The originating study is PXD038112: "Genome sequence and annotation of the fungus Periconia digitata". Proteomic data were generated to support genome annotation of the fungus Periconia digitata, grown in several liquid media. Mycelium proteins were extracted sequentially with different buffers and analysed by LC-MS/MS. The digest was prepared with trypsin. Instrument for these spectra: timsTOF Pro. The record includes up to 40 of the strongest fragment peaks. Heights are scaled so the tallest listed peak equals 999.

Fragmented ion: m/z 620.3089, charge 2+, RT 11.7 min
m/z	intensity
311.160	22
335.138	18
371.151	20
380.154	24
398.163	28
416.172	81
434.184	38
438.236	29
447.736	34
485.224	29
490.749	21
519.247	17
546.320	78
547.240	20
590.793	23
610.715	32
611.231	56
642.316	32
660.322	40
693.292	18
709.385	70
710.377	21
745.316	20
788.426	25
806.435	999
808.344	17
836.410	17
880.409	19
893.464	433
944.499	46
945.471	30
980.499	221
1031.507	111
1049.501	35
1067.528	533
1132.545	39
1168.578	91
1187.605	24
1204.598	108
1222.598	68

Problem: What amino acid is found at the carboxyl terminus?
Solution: Lysine [K].

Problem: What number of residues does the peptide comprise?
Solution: The peptide has 12 residues.

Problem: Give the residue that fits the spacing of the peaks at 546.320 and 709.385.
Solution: Delta = 163.065; match: tyrosine (Y) (residue mass 163.063).

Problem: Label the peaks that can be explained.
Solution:
- b5-H2O, 416.172
- b5, 434.184
- y8-H2O^2, 438.236
- y9^2, 490.749
- y5, 546.320
- y6, 709.385
- y7-H2O, 788.426
- y7, 806.435
- y8, 893.464
- y9, 980.499
- y10, 1067.528
- y11, 1168.578

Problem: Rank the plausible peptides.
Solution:
1. ATSSSPYANTIK (99%)

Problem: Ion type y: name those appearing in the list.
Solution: y5, y6, y7, y8, y9, y10 and y11.

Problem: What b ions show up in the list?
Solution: b5.